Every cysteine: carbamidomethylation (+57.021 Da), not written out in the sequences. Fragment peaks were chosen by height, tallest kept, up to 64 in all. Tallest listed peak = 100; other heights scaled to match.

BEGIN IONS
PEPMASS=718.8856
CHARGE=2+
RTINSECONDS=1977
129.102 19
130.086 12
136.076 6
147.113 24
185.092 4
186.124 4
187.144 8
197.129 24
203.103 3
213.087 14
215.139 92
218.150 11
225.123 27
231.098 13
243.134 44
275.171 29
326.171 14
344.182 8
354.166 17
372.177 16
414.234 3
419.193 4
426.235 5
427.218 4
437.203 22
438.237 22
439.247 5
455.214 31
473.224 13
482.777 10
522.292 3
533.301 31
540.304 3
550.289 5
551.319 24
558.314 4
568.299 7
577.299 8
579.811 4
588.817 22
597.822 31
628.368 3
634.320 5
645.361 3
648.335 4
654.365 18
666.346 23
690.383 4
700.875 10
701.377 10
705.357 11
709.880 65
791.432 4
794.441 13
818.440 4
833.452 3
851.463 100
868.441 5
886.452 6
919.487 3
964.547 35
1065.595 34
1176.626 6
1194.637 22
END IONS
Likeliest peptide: ELETLGKDLYGAK - very high, 99%
Bond coverage: 12 of 12
Assigned peaks: {"129.102": "y1-H2O+", "130.086": "y1-NH3+", "136.076": "imm(Y)", "147.113": "y1+", "186.124": "int(GK)", "203.103": "int(ET-CO)", "213.087": "int(ET-H2O)", "215.139": "a2+", "218.150": "y2+", "225.123": "b2-H2O+", "231.098": "int(ET)", "243.134": "b2+", "275.171": "y3+", "344.182": "a3+", "354.166": "b3-H2O+", "372.177": "b3+", "414.234": "int(LGKD)", "426.235": "y8++", "438.237": "y4+", "455.214": "b4-H2O+", "473.224": "b4+", "482.777": "y9++", "533.301": "y10++", "551.319": "y5+", "568.299": "b5-H2O+", "588.817": "y11-H2O++", "597.822": "y11++", "645.361": "y12-H2O++", "648.335": "y6-H2O+", "654.365": "y12++", "666.346": "y6+", "709.880": "precursor-H2O++", "794.441": "y7+", "833.452": "y8-H2O+", "851.463": "y8+", "868.441": "b8-H2O+", "886.452": "b8+", "964.547": "y9+", "1065.595": "y10+", "1176.626": "y11-H2O+", "1194.637": "y11+"}

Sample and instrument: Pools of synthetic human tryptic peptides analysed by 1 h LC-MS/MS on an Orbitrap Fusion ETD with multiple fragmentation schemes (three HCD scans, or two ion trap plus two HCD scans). Recorded for this sample: run type: standard. Fragmentation was carried out by HCD. Material: synthetic peptides.